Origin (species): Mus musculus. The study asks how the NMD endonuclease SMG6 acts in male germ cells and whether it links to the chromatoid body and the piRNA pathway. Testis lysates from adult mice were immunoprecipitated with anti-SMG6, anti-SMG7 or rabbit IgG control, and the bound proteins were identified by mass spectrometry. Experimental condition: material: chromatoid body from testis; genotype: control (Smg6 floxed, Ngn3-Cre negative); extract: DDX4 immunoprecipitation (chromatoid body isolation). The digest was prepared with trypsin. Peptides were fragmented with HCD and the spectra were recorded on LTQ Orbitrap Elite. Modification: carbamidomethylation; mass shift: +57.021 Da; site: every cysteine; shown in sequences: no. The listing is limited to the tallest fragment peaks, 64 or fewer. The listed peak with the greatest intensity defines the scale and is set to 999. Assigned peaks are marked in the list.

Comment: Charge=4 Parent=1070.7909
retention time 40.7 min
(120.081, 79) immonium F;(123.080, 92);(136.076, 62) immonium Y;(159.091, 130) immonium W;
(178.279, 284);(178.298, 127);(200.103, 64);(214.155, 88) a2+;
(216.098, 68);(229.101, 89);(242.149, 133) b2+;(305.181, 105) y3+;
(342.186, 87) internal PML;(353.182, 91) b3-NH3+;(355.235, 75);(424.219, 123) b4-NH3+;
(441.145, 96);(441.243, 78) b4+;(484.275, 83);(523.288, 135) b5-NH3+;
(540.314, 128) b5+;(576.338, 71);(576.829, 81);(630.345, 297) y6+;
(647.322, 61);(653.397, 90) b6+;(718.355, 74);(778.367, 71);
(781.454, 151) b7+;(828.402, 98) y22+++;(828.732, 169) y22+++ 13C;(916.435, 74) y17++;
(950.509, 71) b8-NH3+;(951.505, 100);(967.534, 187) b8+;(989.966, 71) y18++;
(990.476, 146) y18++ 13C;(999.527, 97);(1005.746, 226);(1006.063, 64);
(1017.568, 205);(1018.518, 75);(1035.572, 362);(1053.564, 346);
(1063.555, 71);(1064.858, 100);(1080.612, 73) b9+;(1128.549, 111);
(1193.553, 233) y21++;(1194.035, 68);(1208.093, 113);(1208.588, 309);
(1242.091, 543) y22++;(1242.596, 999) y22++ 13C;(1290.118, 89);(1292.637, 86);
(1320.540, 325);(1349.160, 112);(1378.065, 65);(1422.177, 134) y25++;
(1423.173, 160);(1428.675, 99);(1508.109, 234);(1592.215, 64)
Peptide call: QLQAVLQWIAASQFNVPMLYFMGDDDGQLEKLPEVSAK (90%)
PTMs: none
Formula: C194H299N47O58S2
Error: +0.3 ppm
Share of listed intensity explained: 49%
Bonds covered: 14 of 37
Measured neutral mass: 4279.134 Da
Order not fixed by the main ion series: Q1-L2, Q3-A4, A10-Q13, F14-V16, M18-Y20, M22-L32, P33-V35, S36-K38